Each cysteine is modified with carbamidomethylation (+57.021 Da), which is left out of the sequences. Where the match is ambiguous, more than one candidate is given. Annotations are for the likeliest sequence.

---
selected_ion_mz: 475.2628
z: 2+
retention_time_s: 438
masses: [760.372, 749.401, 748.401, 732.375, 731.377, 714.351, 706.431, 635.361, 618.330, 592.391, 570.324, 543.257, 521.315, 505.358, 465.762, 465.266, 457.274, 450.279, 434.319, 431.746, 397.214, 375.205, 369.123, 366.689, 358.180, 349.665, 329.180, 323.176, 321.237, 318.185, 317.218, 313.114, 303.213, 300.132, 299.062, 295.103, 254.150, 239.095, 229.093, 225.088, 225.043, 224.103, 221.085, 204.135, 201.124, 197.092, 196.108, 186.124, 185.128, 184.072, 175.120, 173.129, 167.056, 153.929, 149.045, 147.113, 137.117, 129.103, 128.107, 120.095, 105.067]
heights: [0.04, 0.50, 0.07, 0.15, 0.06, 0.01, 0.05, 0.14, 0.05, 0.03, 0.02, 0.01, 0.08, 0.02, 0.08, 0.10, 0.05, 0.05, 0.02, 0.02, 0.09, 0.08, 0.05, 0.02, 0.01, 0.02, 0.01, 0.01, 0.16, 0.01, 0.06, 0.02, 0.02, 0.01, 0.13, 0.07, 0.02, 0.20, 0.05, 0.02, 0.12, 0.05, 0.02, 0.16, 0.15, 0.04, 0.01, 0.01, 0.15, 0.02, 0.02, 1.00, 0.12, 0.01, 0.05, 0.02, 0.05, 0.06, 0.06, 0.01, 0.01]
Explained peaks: y1 (185.128) | y2 (321.237) | y3 (450.279) | y4 (521.315) | y5 (635.361) | y5++ (318.185) | y6 (749.401) | y6++ (375.205) | y7++ (431.746) | b2 (201.124) | y5-NH3 (618.330) | y6-NH3 (732.375) | y6-NH3++ (366.689) | a2 (173.129) | internal NN (229.093) | internal NNA (300.132)
Interpretation: SINNAEK[Label:13C(6)15N(2)]R[Label:13C(6)15N(4)]
Certainty: 0.99
Not ruled out: none
PTMs: a heavy SILAC label on K7 and a heavy SILAC label on R8; Molecular formula: C25[13C]12H66N8[15N]6O14; Theoretical neutral mass: 948.5108 Da; Intensity explained: 55%; Protein match: Small ribosomal subunit protein uS8 (RPS15A, P62244); Protein positions: 13-20; Measured neutral mass: 948.511 Da; Residues the ladder does not order: none

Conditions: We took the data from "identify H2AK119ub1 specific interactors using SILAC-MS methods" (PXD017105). Material from Homo sapiens was analysed. Conditions of this sample: strain: HEK293T; material: nuclear extract pull-down; extract: mononucleosome pull-down, in-gel digest; bait: H2AK119ub1 mononucleosome and unmodified H2A mononucleosome mixed. The peptides come from proteins digested with trypsin. Instrument and fragmentation method: Q Exactive, HCD.